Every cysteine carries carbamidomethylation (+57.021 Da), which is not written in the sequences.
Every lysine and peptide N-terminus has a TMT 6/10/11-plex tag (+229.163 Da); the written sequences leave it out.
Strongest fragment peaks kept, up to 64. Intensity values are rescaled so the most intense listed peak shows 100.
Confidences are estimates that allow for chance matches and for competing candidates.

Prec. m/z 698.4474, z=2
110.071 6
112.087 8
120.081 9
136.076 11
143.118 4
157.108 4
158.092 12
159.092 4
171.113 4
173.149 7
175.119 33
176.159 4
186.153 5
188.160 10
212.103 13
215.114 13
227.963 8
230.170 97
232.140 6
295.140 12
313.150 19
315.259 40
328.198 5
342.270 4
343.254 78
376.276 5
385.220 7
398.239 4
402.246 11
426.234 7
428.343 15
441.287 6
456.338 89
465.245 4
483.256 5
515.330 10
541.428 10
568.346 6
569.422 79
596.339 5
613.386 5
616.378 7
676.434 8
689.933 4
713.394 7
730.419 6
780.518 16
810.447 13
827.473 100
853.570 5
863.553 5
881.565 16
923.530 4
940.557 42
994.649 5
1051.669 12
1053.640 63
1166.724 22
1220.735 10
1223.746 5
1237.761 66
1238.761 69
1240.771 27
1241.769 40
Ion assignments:
112.09	Imm-R-NH3
143.12	LG-CO internal
157.11	y1-H2O
158.09	y1-NH3
171.11	LG internal
175.12	y1
212.10	PN internal
215.11	y2-NH3
230.17	whole tag
232.14	y2
295.14	PNT-H2O internal
313.15	PNT internal
315.26	a1
328.20	y3-NH3
343.25	b1
385.22	y4-NH3
402.25	y4
426.23	LPNT internal
428.34	a2
456.34	b2
483.26	PNTLG internal
515.33	y5
541.43	a3
569.42	b3
596.34	PNTLGL internal
616.38	y6
689.93	precursor-NH3^2
713.39	y7-NH3
730.42	y7
780.52	b5
810.45	y8-NH3
827.47	y8
853.57	a6
863.55	b6-H2O
881.57	b6
923.53	y9-NH3
940.56	y9
994.65	b7
1051.67	b8
1053.64	y10
Assignment: LLLPNTLGLGR (99%)
Modified residues: only the fixed ones
Molecular formula: C61[13C]4H115N16[15N]O16
Bond coverage: 10 of 10
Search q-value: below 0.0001
Organism: Drosophila melanogaster
Order not fixed by the main ion series: none

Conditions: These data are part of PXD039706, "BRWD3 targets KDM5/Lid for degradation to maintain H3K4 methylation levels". The sample is from Drosophila melanogaster. Recorded for this sample: material: embryos; time: 18-24 h after egg laying; extract: anti-HA immunoprecipitation; mixed conditions: BRWD3-HA IP and Oregon-R control IP, 3 replicates each. Enzyme used for proteolysis: trypsin. How were the spectra acquired? On Orbitrap Fusion, using HCD.